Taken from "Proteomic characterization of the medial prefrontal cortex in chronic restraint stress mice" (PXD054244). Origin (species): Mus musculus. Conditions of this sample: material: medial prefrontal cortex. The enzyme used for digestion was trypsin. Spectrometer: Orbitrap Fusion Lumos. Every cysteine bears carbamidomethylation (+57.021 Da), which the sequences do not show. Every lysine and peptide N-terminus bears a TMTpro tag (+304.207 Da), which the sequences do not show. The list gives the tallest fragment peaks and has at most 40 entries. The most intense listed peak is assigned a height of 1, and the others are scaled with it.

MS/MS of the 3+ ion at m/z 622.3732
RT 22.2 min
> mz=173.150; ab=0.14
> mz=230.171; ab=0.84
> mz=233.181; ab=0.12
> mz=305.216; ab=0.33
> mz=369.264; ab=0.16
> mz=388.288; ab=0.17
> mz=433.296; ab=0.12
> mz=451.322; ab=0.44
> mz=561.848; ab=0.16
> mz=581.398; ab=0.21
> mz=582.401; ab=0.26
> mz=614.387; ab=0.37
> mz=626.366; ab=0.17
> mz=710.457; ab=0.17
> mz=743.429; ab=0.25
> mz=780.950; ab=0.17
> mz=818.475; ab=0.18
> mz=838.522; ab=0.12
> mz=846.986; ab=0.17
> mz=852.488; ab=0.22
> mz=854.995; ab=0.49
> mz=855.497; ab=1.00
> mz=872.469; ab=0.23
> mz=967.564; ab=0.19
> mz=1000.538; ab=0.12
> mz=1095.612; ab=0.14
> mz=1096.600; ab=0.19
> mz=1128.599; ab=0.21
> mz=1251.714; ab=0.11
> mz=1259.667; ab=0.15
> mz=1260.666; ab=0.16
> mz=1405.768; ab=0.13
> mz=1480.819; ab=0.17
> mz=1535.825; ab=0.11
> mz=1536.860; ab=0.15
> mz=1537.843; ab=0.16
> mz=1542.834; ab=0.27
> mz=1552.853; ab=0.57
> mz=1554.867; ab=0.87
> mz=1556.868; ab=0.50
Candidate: KQQEEYK, probability 0.99
Mods: only the fixed ones | Formula: C65[13C]21H140N14[15N]6O24 | Calculated mass: 1864.0876 Da | Share of listed intensity explained: 25% | Source protein: Ubiquitin-like modifier-activating enzyme 5 (Uba5, Q8VE47) | Protein positions: 308-314 | Species: Mus musculus
Explained peaks: y1 (451.322), y2 (614.387), tag ion (305.216), y3 (743.429), y4 (872.469), y6 (1128.599), b5^2 (626.366), b4^2 (561.848), b1^2 (369.264), b2^2 (433.296), y5 (1000.538), b5 (1251.714)